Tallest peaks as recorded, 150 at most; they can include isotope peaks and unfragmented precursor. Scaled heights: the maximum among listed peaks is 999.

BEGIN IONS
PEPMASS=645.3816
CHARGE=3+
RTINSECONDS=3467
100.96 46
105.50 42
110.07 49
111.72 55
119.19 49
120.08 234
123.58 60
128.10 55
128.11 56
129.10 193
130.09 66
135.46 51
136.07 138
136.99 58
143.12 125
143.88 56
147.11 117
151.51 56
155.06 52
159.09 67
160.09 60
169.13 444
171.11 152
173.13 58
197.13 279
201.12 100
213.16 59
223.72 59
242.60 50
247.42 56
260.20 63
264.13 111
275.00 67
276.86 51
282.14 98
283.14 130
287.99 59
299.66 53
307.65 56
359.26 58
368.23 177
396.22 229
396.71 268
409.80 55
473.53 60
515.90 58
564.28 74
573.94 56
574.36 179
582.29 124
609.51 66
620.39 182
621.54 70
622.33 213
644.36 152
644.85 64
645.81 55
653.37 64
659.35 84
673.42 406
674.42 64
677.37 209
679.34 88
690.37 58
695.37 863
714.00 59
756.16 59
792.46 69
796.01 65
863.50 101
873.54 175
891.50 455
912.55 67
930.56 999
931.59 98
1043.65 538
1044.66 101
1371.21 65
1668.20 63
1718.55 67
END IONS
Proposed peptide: [Acetyl]-EKPAGGIPVLGSLVNTVLK (prob. 0.99)
Monoisotopic mass: 1933.1248 Da; Precursor error: -1.0 ppm; Matched intensity: 65%; Cleavages seen: 11 of 18; Protein: BPI fold-containing family B member 1 (BPIFB1, Q8TDL5); Residues: 64-82; Measured neutral mass: 1933.123 Da
Annotated peaks:
147.11  y1 +K
260.20  y2 +L
359.26  y3 +V
574.36  y5 +NT
673.42  y6 +V
873.54  y8 +SL
930.56  y9 +G
1043.65  y10 +L
620.39  y12(2+) +PV
582.29  b6
695.37  b7 +I
396.71  b8(2+) +P
891.50  b9 +V
129.10  y1-H2O
130.09  y1-NH3
912.55  y9-H2O
282.14  b2-H2O
564.28  b6-H2O
283.14  b6-NH3(2+)
677.37  b7-H2O
863.50  a9
143.12  int GI-CO
169.13  int PV-CO
171.11  int GI
173.13  int SL-CO
197.13  int PV
201.12  int SL
213.16  int VL
396.22  int PAGGI
1044.66  y10 iso1

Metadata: Sample species: Homo sapiens. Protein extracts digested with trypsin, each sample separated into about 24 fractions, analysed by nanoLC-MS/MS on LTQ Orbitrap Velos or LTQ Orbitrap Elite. Digested with trypsin. Method used for fragmentation: HCD.